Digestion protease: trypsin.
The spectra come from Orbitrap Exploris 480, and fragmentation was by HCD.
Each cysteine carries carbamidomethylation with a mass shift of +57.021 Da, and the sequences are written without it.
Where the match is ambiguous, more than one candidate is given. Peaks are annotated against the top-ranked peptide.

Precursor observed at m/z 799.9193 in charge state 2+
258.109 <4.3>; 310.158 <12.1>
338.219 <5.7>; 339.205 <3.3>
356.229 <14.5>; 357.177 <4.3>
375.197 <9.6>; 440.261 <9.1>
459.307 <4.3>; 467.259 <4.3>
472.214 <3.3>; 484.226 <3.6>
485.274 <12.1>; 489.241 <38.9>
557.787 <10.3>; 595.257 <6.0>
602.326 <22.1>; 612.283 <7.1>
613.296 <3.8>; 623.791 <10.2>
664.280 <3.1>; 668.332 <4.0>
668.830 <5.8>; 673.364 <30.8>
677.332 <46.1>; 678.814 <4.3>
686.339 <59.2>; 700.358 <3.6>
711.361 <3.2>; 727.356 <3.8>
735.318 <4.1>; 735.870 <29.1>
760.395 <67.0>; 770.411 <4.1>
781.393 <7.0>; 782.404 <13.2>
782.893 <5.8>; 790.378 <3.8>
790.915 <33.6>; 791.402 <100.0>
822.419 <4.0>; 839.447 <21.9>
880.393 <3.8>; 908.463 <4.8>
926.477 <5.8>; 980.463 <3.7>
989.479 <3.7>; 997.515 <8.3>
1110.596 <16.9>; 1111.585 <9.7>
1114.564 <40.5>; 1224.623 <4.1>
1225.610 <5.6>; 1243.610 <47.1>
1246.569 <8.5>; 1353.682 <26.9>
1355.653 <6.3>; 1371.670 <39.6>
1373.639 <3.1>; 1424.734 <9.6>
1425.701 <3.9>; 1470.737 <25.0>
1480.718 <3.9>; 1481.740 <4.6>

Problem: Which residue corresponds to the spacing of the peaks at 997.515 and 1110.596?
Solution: The match is leucine or isoleucine (L/I): gap 113.081, residue mass 113.084.

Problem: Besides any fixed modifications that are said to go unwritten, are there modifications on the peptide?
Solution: Yes. What should be reported: biotinylation on K5.

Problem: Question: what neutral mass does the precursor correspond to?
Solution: Take the m/z, subtract 1.00728, multiply what remains by 2, and you get 1597.824 Da.

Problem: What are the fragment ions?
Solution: {"375.20": "y3 +EAR", "489.24": "y4 +N", "602.33": "y5 +I", "673.36": "y6 +A", "760.40": "y7 +S", "1114.56": "y8 +K[+226.0776]", "557.79": "y8²⁺", "1243.61": "y9 +E", "1371.67": "y10 +Q", "686.34": "y10²⁺", "1470.74": "y11 +V", "735.87": "y11²⁺", "356.23": "b3 +KVQ", "485.27": "b4 +E", "839.45": "b5 +K[+226.0776]", "926.48": "b6 +S", "997.52": "b7 +A", "1110.60": "b8 +I", "1353.68": "b10 +NE", "1424.73": "b11 +A", "472.21": "y4-NH3", "1225.61": "y9-H2O", "727.36": "y11-NH3²⁺", "338.22": "b3-H2O", "339.21": "b3-NH3", "467.26": "b4-H2O", "822.42": "b5-NH3", "908.46": "b6-H2O", "668.83": "b10-NH3²⁺", "790.92": "p-H2O²⁺", "791.40": "p-NH3²⁺", "258.11": "int QE", "357.18": "int VQE", "484.23": "int EK[+226.0776]", "612.28": "int QEK[+226.0776]"}

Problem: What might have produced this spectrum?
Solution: KVQEK[+226.0776]SAINEAR
Est. probability: 0.90